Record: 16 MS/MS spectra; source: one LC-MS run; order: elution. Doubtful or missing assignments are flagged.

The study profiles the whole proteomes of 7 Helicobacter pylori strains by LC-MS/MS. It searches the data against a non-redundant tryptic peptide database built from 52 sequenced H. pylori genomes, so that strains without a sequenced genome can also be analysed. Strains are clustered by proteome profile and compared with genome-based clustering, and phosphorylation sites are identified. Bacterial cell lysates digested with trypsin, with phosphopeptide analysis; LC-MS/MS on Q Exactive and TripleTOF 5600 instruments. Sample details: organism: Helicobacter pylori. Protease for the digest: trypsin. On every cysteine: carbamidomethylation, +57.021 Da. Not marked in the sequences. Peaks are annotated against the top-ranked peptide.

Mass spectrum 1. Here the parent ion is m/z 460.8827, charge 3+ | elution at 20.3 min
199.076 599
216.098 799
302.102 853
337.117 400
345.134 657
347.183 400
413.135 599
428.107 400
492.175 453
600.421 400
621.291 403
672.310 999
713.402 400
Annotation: b2 216.10, b3 345.13, b4 492.18, y6-NH3 672.31
Call: SQEM(+15.99)ISQGEDIK, probability 0.90
Chemical formula: C55H93N15O24S | Precursor error: +1.7 ppm | Explained intensity: 40% | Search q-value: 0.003

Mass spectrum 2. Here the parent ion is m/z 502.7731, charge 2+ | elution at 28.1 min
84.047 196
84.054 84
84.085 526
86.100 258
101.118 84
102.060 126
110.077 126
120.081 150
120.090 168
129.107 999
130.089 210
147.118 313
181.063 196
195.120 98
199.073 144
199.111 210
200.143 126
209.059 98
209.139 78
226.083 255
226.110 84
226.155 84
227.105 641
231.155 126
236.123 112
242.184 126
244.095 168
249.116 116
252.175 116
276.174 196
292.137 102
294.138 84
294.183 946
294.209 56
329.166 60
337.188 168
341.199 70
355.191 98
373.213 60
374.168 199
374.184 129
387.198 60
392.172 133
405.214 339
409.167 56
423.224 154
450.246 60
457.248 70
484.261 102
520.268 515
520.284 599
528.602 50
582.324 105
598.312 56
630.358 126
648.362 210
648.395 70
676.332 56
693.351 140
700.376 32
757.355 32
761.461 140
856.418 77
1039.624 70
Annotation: immonium L/I 86.10, immonium F 120.08, y1-NH3 130.09, b2-H2O 226.08, b2 244.10, y2-H2O 276.17, y2 294.18, y3-H2O 405.21, y3 423.22, y4 520.28, b5 582.32, y5-H2O 630.36, y5 648.36, b6-H2O 693.35, y6 761.46
Call: ENLKPEFK, probability 0.99
Chemical formula: C46H73N11O14 | Precursor error: -2.2 ppm | Explained intensity: 35% | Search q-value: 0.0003

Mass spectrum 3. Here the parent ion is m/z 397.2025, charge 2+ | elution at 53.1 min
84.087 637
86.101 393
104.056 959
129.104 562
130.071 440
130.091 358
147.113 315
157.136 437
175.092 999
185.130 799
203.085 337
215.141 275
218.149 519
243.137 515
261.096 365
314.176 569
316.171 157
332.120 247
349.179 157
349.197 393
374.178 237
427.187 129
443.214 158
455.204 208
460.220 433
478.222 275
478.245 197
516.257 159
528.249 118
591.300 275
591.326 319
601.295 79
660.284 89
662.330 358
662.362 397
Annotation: immonium M 104.06, y1-H2O 129.10, y1 147.11, a2 175.09, b2 203.09, y2 218.15, internal ALE 314.18, b3 316.17, y3 349.20, internal LEM 374.18, y4-H2O 460.22, y4 478.25, y5 591.33, y6 662.36
Call: MALEMAK, probability 0.99
Chemical formula: C33H60N8O10S2 | Precursor error: +3.9 ppm | Explained intensity: 50% | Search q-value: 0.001

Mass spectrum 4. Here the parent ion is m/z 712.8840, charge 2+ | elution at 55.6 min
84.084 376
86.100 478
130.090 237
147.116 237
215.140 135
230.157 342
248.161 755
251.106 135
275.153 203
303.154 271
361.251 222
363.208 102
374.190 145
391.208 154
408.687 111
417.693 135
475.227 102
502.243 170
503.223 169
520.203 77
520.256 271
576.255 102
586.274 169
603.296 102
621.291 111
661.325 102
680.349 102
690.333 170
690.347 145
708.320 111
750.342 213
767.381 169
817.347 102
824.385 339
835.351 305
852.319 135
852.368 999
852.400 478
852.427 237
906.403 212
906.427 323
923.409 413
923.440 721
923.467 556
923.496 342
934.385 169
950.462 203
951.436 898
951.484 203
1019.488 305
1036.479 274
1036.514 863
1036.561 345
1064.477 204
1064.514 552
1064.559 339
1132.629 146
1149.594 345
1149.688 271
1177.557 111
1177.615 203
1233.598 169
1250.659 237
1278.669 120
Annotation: y2 248.16, y3 361.25, a3 363.21, b3-NH3 374.19, b3 391.21, b8-H2O++ 417.69, b4-H2O 502.24, b4-NH3 503.22, b4 520.26, b5-H2O 603.30, b5 621.29, b6-H2O 690.33, b6 708.32, a8 824.39, b8-NH3 835.35, b8 852.40, b9 951.44, b11 1177.62, y12-H2O 1250.66, b12 1278.67
Call: RYAETSSGVLLTK, probability 0.99
Chemical formula: C62H105N17O21 | Precursor error: -9.6 ppm | Explained intensity: 30% | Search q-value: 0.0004

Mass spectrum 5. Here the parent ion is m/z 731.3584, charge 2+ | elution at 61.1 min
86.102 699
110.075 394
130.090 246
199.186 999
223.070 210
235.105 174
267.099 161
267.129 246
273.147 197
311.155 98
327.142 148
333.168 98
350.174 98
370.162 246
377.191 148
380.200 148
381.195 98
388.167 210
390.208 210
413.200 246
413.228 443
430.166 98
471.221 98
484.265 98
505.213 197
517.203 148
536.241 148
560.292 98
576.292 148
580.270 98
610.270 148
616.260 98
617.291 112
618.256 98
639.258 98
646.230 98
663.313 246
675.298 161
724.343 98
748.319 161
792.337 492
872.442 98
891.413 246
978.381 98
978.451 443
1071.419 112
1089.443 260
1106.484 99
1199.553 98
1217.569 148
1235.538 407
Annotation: y6-NH3++ 388.17, b4 484.27, y5 663.31, y6 792.34, y7 891.41, y8 978.45, y9 1106.48, y10 1235.54
Call: LLEQSVESYHEK, probability 0.90
Chemical formula: C64H100N16O23 | Precursor error: -8.5 ppm | Explained intensity: 21% | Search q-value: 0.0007

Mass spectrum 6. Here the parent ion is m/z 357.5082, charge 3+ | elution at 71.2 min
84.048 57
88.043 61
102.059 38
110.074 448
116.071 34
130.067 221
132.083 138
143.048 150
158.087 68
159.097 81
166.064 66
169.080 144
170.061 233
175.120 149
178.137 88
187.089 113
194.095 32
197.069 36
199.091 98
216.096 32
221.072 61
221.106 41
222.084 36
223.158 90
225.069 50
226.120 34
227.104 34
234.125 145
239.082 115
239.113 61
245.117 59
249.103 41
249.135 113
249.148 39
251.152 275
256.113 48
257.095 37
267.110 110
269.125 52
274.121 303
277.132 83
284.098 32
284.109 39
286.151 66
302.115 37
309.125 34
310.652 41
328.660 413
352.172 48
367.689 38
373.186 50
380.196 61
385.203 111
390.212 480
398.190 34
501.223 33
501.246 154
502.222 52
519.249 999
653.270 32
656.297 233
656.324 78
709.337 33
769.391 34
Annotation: immonium H 110.07, y1 175.12, internal LH-CO 223.16, internal HE-CO 239.11, internal LH 251.15, internal HE 267.11, a2 274.12, y2-NH3 286.15, b2 302.12, y5++ 328.66, y3-NH3 373.19, internal LHE 380.20, y6++ 385.20, y3 390.21, y4-H2O 501.25, y4-NH3 502.22, y4 519.25, y6 769.39
Call: DWLHESQR, probability 0.99
Chemical formula: C46H67N15O15 | Precursor error: +8.1 ppm | Explained intensity: 54% | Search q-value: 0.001

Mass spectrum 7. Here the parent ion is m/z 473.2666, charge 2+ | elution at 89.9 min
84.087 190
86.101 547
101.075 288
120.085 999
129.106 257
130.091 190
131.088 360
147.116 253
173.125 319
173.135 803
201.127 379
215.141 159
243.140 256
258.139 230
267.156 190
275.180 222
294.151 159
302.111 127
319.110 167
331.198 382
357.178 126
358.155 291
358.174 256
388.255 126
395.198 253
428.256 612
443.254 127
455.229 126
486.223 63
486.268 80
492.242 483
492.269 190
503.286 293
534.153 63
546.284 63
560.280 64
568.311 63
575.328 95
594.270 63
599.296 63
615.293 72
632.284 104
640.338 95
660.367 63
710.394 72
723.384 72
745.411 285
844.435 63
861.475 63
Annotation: y1 147.12, b2 201.13, y4-H2O++ 243.14, y3 388.26, b4 443.25, y4-NH3 486.27, y4 503.29, y5-NH3 615.29, y6 745.41
Call: TVLEDLQK, probability 0.65; LSIENLEK, probability 0.20
The fragments do not clearly separate these candidates.

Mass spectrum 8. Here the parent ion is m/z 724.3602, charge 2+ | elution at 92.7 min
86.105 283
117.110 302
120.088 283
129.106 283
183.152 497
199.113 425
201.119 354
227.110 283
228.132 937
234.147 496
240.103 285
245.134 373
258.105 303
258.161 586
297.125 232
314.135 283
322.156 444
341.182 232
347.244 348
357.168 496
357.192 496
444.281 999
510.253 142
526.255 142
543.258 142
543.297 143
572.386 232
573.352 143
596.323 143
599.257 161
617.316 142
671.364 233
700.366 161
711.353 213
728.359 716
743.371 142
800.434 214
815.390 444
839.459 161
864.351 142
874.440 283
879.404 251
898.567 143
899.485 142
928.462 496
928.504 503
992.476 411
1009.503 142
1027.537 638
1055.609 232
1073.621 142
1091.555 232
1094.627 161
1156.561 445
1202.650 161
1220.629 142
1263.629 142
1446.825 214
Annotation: b2 228.13, y2 322.16, y8 879.40, y9 992.48, y10 1091.56
Call: VQEVLSGQLGDM(+15.99)R, probability 0.90
Chemical formula: C59H102N18O22S | Precursor error: -5.4 ppm | Explained intensity: 13% | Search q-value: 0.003

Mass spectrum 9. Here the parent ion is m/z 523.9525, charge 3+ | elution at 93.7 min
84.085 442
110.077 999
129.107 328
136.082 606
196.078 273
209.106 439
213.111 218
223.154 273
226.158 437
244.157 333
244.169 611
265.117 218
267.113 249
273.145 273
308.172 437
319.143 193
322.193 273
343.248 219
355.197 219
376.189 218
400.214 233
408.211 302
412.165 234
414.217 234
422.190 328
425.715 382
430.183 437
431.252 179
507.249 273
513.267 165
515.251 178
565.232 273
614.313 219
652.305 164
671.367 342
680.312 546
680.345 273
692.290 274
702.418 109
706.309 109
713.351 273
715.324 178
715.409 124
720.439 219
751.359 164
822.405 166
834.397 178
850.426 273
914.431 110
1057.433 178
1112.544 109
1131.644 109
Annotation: y2 244.17, b3 308.17, b7++ 425.72, b8++ 507.25, y6-H2O 702.42, b6 713.35, y6 720.44, b7 850.43, b9 1112.54
Call: VAHIYEHYVLTPK, probability 0.99
Chemical formula: C75H112N18O19 | Precursor error: +0.4 ppm | Explained intensity: 18% | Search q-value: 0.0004

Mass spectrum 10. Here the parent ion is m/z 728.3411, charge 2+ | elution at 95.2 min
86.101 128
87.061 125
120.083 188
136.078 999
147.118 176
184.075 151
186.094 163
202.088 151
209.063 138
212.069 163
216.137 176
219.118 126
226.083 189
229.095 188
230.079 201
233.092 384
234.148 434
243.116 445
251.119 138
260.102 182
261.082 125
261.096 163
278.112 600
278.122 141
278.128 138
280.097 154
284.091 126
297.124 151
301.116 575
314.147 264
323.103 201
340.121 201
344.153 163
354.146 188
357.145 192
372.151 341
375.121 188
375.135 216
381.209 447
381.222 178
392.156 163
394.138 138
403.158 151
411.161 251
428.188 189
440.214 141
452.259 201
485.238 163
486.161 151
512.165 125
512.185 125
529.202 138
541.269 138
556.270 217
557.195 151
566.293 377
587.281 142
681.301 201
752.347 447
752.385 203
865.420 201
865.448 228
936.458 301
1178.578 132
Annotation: immonium F 120.08, immonium Y 136.08, y2-H2O 216.14, y2 234.15, b2-H2O 260.10, b2-NH3 261.08, b2 278.11, internal ADN 301.12, internal NQA 314.15, internal ADNA 372.15, b3-NH3 375.14, y3 381.21, b3 392.16, internal NNQA 428.19, y4 452.26, y5 566.29, y7 752.35, y8 865.45, y11 1178.58
Call: YNNQALADNAFSK, probability 0.99
Chemical formula: C63H94N18O22 | Precursor error: -7.8 ppm | Explained intensity: 44% | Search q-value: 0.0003

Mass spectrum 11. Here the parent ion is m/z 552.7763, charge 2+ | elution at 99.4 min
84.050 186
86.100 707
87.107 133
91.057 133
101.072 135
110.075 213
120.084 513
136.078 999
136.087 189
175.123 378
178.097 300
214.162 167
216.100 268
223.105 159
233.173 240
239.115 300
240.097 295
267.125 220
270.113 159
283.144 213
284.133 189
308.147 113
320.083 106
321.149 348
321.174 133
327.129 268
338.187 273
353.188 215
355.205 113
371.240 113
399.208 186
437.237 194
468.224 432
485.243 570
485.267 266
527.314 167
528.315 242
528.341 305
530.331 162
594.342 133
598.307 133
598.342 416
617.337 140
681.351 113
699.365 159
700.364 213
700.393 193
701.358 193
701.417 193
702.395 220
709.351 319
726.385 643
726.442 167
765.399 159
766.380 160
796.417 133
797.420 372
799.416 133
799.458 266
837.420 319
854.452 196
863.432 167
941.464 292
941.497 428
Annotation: immonium L/I 86.10, immonium Q 101.07, immonium F 120.08, immonium Y 136.08, y1 175.12, a2 223.11, y2 338.19, y3-NH3 468.22, y3 485.24, y4 598.34, y5 726.39, y6-NH3 837.42, y6 854.45, y7 941.50
Call: YSQQIFYR, probability 0.99
Chemical formula: C52H73N13O14 | Precursor error: -1.8 ppm | Explained intensity: 38% | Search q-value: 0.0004

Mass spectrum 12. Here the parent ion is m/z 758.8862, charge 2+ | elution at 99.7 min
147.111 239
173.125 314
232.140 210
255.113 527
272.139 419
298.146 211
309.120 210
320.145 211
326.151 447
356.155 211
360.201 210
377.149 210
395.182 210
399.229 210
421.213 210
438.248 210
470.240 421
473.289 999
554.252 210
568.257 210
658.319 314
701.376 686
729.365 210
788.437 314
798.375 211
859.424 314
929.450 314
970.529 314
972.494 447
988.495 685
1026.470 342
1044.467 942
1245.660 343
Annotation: y2 232.14, b2-NH3 255.11, b2 272.14, b3-NH3 356.16, y3 360.20, y4 473.29, b6 658.32, y13++ 701.38, b7 729.37, y7 788.44, b8-H2O 798.38, y9 988.50, b10-H2O 1026.47, y12 1245.66
Call: DRTGVEASLDIQGR, probability 0.99
Chemical formula: C61H105N21O24 | Precursor error: -4.1 ppm | Explained intensity: 49% | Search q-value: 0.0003

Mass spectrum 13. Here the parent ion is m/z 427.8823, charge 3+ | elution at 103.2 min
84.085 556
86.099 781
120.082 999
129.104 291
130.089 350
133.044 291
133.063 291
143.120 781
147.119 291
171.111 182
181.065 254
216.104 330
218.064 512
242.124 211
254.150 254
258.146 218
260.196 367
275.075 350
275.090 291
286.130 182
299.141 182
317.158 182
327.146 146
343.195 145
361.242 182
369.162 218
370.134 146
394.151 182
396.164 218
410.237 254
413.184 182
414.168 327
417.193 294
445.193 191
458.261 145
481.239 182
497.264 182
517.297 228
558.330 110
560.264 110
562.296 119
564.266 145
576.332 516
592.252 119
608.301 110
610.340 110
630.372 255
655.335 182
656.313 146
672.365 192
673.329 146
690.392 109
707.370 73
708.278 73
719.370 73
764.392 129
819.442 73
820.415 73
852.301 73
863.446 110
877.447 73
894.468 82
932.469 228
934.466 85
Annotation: immonium L/I 86.10, immonium F 120.08, immonium C(cam) 133.04, a2 143.12, b2 171.11, y2 260.20, y3 361.24, a5 417.19, b5 445.19, y4-NH3 458.26, y5-H2O 558.33, y5 576.33, b6 592.25, y6-H2O 672.37, y7-H2O 819.44, y7-NH3 820.42, y8-NH3 877.45, y8 894.47, y9-NH3 934.47
Call: GLCGGFNTNTIK, probability 0.99
Chemical formula: C54H88N16O18S | Precursor error: +5.3 ppm | Explained intensity: 37% | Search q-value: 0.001

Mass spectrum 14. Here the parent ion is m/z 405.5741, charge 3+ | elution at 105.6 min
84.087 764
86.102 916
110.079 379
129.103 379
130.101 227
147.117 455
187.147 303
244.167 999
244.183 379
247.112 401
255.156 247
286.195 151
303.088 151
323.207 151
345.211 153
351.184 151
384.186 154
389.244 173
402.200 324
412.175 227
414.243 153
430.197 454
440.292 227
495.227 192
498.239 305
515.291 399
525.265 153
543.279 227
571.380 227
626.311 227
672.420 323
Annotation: y1-H2O 129.10, y2 244.17, y5++ 286.20, y3 345.21, a4 402.20, b4-H2O 412.18, b4 430.20, y4-H2O 440.29, y9++ 515.29, b5-H2O 525.27, b5 543.28, y5 571.38, b6-H2O 626.31, y6 672.42
Call: KGDEITLLTPK, probability 0.70; KGDEITILTPK, probability 0.30
Mass alone cannot separate the I and L versions.

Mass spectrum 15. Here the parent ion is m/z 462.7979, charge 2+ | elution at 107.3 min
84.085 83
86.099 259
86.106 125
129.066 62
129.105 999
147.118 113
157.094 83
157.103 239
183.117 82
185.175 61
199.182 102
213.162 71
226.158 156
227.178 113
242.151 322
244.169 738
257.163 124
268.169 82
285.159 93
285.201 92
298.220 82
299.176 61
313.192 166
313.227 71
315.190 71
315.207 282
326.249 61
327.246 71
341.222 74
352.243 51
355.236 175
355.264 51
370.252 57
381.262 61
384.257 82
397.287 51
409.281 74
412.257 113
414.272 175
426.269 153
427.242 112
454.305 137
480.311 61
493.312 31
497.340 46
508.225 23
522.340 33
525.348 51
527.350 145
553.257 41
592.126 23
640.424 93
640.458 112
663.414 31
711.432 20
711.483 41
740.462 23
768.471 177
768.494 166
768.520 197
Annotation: immonium L/I 86.10, a2 129.11, b2 157.09, y2-H2O 226.16, internal GAI 242.15, y2 244.17, a4 257.16, internal VAP 268.17, b4 285.16, y3 315.21, internal ILV 326.25, internal VGAI 341.22, internal GAIL 355.24, internal AILV 397.29, y4 414.27, b6-H2O 493.31, y5 527.35, b8-H2O 663.41, y7 711.48, y8 768.49
Call: GVGAILVAPK, probability 0.99
Chemical formula: C43H77N11O11 | Precursor error: +0.9 ppm | Explained intensity: 54% | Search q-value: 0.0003

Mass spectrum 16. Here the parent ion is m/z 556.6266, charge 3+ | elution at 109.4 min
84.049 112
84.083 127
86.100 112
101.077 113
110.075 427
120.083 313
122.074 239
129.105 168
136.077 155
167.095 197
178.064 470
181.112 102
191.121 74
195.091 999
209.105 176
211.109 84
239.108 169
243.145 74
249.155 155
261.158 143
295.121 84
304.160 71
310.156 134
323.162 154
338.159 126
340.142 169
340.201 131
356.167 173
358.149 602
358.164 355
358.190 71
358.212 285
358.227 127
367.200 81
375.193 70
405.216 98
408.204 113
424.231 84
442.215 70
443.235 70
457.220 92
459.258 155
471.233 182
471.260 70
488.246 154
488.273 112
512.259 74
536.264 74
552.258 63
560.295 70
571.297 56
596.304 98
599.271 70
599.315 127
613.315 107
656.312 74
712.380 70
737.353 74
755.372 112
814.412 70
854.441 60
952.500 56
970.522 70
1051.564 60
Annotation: immonium F 120.08, immonium Y 136.08, a2 167.10, b2 195.09, y2-H2O 243.15, y2 261.16, b3-H2O 340.14, internal FAH 356.17, b3 358.15, y3 358.21, a4 443.24, internal FAHT 457.22, y4 459.26, b4 471.23, y5 596.30, y11++ 599.32, b7 755.37, y7 814.41, b8 854.44, y9-H2O 952.50, y9 970.52, y10-H2O 1051.56
Call: GHYLQVGVFAHTPNK, probability 0.99
Chemical formula: C77H114N22O20 | Precursor error: -0.0 ppm | Explained intensity: 44% | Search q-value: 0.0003